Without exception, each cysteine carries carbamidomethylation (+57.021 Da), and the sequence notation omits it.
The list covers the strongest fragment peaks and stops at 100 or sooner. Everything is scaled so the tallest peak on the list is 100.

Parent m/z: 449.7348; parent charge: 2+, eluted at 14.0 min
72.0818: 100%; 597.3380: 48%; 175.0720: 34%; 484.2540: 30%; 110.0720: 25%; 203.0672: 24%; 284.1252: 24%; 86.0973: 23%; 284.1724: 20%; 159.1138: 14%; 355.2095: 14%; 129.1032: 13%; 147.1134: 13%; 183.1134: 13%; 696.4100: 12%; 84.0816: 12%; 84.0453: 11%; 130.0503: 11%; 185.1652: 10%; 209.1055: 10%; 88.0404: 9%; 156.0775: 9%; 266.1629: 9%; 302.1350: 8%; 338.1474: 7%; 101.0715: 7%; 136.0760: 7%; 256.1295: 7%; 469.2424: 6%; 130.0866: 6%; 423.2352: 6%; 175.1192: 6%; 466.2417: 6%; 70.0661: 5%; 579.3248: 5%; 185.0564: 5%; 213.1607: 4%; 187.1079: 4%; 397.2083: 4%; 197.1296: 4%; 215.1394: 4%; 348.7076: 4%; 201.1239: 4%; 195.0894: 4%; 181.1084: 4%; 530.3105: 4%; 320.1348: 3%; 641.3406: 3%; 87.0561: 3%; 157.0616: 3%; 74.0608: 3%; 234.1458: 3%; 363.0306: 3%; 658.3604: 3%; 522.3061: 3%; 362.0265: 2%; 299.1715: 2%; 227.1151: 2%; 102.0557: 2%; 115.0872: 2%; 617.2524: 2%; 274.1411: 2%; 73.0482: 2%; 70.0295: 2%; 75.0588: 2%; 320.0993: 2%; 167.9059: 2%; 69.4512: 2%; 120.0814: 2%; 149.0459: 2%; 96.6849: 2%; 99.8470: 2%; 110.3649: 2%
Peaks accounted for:
147.1134 → y1 +K
284.1724 → y2 +H
355.2095 → y3 +A
484.2540 → y4 +E
597.3380 → y5 +I
299.1715 → y5(2+)
696.4100 → y6 +V
348.7076 → y6(2+)
203.0672 → b2 +DS
302.1350 → b3 +V
129.1032 → y1-H2O
130.0866 → y1-NH3
266.1629 → y2-H2O
466.2417 → y4-H2O
579.3248 → y5-H2O
185.0564 → b2-H2O
284.1252 → b3-H2O
397.2083 → b4-H2O
88.0404 → a1
175.0720 → a2
274.1411 → a3
159.1138 → int(SV-CO)
181.1084 → int(AH-CO)
185.1652 → int(VI-CO)
187.1079 → int(SV)
209.1055 → int(AH)
213.1607 → int(VI)
320.1348 → int(EAH-H2O)
338.1474 → int(EAH)
72.0818 → imm. V
84.0453 → imm. E-H2O
84.0816 → imm. K-NH3
86.0973 → imm. L/I
102.0557 → imm. E
110.0720 → imm. H
Candidate: DSVIEAHK (0.99)
Elemental formula: C38H63N11O14 | Mass error: -0.6 ppm | Matched intensity: 78% | Protein match: Tryptophan synthase beta chain-like PALP domain-containing protein (FUG_LOCUS35182, A0A2H3FTP3) | Species: Gibberella zeae | Precursor neutral mass: 897.455 Da | Residues whose order the peaks leave open: D1-S2

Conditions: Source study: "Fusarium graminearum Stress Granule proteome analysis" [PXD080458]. Sample from Fusarium graminearum. Experimental condition: extract: stress granule-enriched fraction. The sample was digested using trypsin. Data were collected on Q Exactive.